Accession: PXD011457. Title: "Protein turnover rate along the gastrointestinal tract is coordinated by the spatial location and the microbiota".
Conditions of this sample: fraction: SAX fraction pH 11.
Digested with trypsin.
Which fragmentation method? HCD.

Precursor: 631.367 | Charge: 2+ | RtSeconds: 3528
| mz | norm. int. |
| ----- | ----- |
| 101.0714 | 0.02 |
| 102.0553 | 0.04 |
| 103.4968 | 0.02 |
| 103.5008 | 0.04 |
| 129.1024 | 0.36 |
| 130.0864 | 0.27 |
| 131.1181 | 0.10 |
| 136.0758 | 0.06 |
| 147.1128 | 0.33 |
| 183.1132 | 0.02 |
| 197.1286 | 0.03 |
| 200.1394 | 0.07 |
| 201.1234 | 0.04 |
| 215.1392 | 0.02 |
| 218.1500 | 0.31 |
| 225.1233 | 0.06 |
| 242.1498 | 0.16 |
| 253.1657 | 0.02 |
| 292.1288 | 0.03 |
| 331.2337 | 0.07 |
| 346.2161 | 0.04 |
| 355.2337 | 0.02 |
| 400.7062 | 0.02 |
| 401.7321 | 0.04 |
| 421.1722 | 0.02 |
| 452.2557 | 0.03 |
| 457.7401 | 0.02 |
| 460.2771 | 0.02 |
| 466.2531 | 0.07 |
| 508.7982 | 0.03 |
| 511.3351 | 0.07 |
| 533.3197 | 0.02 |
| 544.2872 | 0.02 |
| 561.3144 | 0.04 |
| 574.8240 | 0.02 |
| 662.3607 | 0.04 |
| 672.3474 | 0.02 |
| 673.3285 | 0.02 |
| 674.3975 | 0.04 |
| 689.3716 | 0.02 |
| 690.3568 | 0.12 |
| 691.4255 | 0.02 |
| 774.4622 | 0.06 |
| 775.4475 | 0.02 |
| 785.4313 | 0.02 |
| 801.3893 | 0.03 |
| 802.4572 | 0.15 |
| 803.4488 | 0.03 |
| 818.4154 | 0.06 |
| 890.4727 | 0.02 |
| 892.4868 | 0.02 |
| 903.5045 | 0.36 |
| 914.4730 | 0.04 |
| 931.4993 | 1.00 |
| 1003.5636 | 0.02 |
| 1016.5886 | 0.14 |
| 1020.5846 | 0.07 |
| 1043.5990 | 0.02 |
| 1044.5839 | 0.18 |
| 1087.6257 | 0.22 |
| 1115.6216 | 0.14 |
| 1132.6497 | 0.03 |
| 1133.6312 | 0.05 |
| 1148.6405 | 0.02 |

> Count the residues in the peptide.
The peptide has 10 residues.

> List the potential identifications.
LQLRYQEIAK (99%)

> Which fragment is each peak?
101.07 imm(Q), 102.06 imm(E), 129.10 y1-H2O, 130.09 y1-NH3, 136.08 imm(Y), 147.11 y1, 200.14 y2-H2O, 201.12 y2-NH3, 218.15 y2, 225.12 b2-NH3, 242.15 b2, 292.13 int. YQ, 331.23 y3, 355.23 b3, 401.73 b6^2, 421.17 int. YQE, 457.74 b7-NH3^2, 460.28 y4, 466.25 b7^2, 511.34 b4, 561.31 int. QLRY, 574.82 y9^2, 674.40 b5, 774.46 a6, 785.43 b6-NH3, 802.46 b6, 890.47 y7-NH3, 903.50 a7, 914.47 b7-NH3, 931.50 b7, 1003.56 y8-NH3, 1016.59 a8, 1020.58 y8, 1044.58 b8, 1087.63 a9, 1115.62 b9, 1148.64 y9

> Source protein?
NADH dehydrogenase [ubiquinone] 1 alpha subcomplex subunit 7 (Ndufa7, Q9Z1P6), residues 24 to 33.

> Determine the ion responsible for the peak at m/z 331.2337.
That peak, m/z 331.2337, is y3: the last 3 residues (IAK), charge 1+.

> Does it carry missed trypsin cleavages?
After R4; 1 in total.